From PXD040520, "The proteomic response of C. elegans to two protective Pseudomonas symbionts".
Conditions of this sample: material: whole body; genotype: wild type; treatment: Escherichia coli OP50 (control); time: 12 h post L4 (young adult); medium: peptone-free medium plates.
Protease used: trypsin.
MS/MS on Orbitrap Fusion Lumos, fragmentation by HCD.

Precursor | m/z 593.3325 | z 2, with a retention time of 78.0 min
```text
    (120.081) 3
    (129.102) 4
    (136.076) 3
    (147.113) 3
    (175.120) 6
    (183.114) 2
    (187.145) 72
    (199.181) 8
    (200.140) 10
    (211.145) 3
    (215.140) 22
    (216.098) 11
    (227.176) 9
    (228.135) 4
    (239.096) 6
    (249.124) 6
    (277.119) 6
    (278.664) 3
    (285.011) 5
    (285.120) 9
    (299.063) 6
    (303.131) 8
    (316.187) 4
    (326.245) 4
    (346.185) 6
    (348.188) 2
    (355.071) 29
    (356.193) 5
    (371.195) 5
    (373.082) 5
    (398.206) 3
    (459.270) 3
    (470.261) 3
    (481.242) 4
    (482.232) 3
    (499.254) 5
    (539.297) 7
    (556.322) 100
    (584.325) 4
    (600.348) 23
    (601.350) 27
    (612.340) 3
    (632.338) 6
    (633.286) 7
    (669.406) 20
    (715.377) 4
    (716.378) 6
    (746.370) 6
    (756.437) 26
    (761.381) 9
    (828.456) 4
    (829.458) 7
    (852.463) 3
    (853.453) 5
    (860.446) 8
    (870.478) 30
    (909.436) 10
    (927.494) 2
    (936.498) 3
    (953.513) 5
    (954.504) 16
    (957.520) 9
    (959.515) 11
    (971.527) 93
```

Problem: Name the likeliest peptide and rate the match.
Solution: TITNSLPLGNR
Confidence: 0.99

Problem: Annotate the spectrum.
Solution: [(175.120, "y1"), (346.185, "y3"), (459.270, "y4"), (556.322, "y5"), (278.664, "y5^2"), (669.406, "y6"), (756.437, "y7"), (870.478, "y8"), (971.527, "y9"), (215.140, "b2"), (316.187, "b3"), (539.297, "y5-NH3"), (852.463, "y8-H2O"), (853.453, "y8-NH3"), (953.513, "y9-H2O"), (954.504, "y9-NH3"), (499.254, "b5-H2O"), (612.340, "b6-H2O"), (187.145, "a2"), (584.325, "parent-H2O^2"), (211.145, "int. LP"), (216.098, "int. TN"), (285.120, "int. TNS-H2O"), (303.131, "int. TNS")]